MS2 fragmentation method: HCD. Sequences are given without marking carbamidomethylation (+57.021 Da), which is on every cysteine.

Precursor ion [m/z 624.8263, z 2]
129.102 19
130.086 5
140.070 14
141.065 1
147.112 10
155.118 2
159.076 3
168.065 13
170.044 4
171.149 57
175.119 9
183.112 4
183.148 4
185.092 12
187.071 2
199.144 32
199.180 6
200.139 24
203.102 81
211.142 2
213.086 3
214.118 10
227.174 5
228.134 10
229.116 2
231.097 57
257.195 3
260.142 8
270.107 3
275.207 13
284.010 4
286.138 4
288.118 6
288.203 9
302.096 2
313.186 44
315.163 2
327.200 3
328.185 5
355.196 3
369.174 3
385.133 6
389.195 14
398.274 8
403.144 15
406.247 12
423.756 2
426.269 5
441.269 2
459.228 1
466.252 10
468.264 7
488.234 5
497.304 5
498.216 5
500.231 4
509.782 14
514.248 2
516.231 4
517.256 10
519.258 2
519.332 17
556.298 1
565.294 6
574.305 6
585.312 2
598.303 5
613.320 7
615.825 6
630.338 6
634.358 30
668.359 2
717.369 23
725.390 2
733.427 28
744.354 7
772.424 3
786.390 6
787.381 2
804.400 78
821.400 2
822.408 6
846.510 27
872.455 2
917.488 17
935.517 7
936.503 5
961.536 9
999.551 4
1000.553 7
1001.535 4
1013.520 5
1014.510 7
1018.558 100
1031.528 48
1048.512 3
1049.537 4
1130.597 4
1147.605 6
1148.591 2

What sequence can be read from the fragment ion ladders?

The precursor has m/z 624.8263 and charge 2+, which gives a neutral mass of 1247.638 Da.

y series from the C-terminal end, starting value H2O + H+ (19.018):
y1 147.112: +128.094 = K
y2 275.207: +128.095 = K
y3 406.247: +131.040 = M
y4 519.332: +113.085 = L/I
y5 634.358: +115.026 = D
y6 733.427: +99.069 = V
y7 846.510: +113.083 = L/I
y8 961.536: +115.026 = D
y9 1018.558: +57.022 = G
y10 1147.605: +129.047 = E
MH+ exceeds the last y ion by 101.04, corresponding to T

From the N-terminus, the b series, with one proton (1.007) as its origin:
b2 231.097: +230.090 = possibly E + T, or M + V (order not shown)
b3 288.118: +57.021 = G
b4 403.144: +115.026 = D
b5 516.231: +113.087 = L/I

TEGDLVDLMKK, calculated mass 1247.643 Da, is the peptide that was matched. Caveat: nothing in these steps tells L from I.

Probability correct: 99%
Peak labels:
* 129.102 = y1-H2O
* 130.086 = y1-NH3
* 147.112 = y1
* 159.076 = EG-CO internal
* 187.071 = EG internal
* 203.102 = a2
* 213.086 = b2-H2O
* 229.116 = DL internal
* 231.097 = b2
* 257.195 = y2-H2O
* 260.142 = MK internal
* 270.107 = b3-H2O
* 275.207 = y2
* 286.138 = GDL internal
* 288.118 = b3
* 302.096 = EGD internal
* 328.185 = DLV internal
* 385.133 = b4-H2O
* 403.144 = b4
* 406.247 = y3
* 423.756 = y7++
* 441.269 = LVDL internal
* 459.228 = VDLM internal
* 488.234 = a5
* 498.216 = b5-H2O
* 509.782 = y9++
* 516.231 = b5
* 519.332 = y4
* 565.294 = y10-H2O++
* 574.305 = y10++
* 615.825 = precursor-H2O++
* 634.358 = y5
* 733.427 = y6
* 846.510 = y7
* 961.536 = y8
* 1000.553 = y9-H2O
* 1001.535 = y9-NH3
* 1018.558 = y9
* 1147.605 = y10